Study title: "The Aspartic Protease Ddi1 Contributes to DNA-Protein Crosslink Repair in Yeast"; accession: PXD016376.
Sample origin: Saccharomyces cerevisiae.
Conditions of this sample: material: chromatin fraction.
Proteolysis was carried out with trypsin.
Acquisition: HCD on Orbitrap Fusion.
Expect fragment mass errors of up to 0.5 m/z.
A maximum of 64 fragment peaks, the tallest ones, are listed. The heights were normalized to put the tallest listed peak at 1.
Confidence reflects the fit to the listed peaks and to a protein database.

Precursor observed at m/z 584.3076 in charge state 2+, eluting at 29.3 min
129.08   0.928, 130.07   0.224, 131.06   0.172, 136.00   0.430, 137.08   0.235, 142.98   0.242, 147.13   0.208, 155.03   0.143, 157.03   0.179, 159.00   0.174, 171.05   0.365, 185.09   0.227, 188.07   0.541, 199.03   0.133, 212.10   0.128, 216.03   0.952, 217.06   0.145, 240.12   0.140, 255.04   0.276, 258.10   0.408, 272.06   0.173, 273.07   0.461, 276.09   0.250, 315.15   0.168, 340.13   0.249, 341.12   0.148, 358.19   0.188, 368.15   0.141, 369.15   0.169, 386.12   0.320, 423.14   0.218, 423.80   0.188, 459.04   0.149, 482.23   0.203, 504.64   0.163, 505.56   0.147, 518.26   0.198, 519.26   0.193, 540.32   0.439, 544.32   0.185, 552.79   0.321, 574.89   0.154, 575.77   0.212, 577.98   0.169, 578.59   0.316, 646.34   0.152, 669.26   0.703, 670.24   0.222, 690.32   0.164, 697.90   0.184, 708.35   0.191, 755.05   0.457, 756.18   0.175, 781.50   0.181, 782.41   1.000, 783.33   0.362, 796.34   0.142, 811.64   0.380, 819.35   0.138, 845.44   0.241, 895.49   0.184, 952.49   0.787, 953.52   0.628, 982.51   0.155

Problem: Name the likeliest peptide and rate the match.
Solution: NTGLLEAENAK[Label:13C(6)15N(2)]
Estimated confidence: 0.99
Not ruled out: none in contention

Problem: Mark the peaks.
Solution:
155.03  y1
188.07  a2
199.03  b2-NH3
216.03  b2
255.04  b3-H2O
273.07  b3
340.13  y3
358.19  a4
368.15  b4-H2O
369.15  b4-NH3
386.12  b4
482.23  b5-NH3
540.32  y5
669.26  y6
670.24  y6+i
782.41  y7
783.33  y7+i
895.49  y8
952.49  y9